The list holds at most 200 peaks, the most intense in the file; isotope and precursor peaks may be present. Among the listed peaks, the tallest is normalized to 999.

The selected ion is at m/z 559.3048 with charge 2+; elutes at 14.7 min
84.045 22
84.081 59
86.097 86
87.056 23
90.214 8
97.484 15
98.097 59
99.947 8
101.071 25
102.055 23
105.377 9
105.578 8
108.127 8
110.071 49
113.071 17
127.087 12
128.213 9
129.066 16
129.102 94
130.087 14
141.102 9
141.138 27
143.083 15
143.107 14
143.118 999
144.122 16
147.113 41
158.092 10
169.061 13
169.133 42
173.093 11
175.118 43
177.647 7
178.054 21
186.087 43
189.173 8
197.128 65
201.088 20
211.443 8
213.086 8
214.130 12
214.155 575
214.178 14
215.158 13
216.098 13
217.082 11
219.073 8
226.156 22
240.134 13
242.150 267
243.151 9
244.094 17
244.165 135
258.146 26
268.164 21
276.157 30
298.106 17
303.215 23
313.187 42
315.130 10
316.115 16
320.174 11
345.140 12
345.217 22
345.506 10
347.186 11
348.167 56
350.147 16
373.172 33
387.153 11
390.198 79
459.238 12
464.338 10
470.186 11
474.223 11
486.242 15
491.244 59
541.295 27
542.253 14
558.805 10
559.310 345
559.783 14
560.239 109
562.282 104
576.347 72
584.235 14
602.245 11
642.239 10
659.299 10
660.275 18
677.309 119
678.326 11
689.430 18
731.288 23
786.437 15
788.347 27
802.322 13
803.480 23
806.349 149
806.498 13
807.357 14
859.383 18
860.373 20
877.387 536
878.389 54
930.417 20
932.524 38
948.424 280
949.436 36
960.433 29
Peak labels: y(1) +R = 175.118 | y(2) +K = 303.215 | y(5) +SVS = 576.347 | y(6) +I = 689.430 | y(6)^2+ = 345.217 | y(7) +N = 803.480 | y(8) +E = 932.524 | b(2) +GQ = 186.087 | b(3) +E = 315.130 | b(5) +NI = 542.253 | y(7)-NH3 = 786.437 | b(2)-NH3 = 169.061 | b(3)-NH3 = 298.106 | a(2) = 158.092 | E-H2O immonium = 84.045 | K-NH3 immonium = 84.081 | L/I immonium = 86.097 | N immonium = 87.056 | Q immonium = 101.071 | E immonium = 102.055
Ranking:
* GQENISVSKR: 65%

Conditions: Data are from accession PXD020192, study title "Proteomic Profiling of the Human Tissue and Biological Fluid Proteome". Species: Homo sapiens. Sample details: material: frontal cortex; clinical group: normal. enzyme=trypsin. Fragment spectra were generated by HCD and measured on Q Exactive HF.